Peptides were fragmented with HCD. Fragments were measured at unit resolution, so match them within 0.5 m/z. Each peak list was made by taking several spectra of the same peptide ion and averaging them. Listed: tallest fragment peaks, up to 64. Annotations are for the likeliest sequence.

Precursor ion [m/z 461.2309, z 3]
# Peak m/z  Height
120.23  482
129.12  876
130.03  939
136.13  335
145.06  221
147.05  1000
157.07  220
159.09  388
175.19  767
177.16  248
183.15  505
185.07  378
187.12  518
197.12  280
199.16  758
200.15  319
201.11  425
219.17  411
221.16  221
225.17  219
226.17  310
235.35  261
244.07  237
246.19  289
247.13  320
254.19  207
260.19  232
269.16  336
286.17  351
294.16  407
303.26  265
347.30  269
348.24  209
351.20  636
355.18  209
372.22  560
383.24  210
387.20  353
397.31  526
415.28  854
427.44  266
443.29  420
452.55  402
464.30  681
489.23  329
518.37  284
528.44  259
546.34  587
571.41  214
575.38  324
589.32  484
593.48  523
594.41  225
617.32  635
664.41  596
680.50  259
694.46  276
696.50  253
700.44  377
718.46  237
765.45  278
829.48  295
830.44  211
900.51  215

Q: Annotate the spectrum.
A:
y1: 147.05
y2: 294.16
y3: 351.20
y4: 464.30
y5: 593.48
y6: 664.41
y7: 765.45
y7(2+): 383.24
b2: 286.17
b3: 415.28
b4: 546.34
b5: 617.32
b6: 718.46
y1-18: 129.12
b8-18: 900.51
a3: 387.20
a4: 518.37
Imm-F: 120.23
y5 isotope: 594.41

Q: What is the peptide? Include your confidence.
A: EREMATAELGFK
Probability correct: 99%

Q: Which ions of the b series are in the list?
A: b2, b3, b4, b5 and b6.

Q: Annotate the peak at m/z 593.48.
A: Ion y5 is the peak at m/z 593.48: the last 5 residues (ELGFK), charge 1+.

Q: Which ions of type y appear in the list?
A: y1, y2, y3, y4, y5, y6 and y7.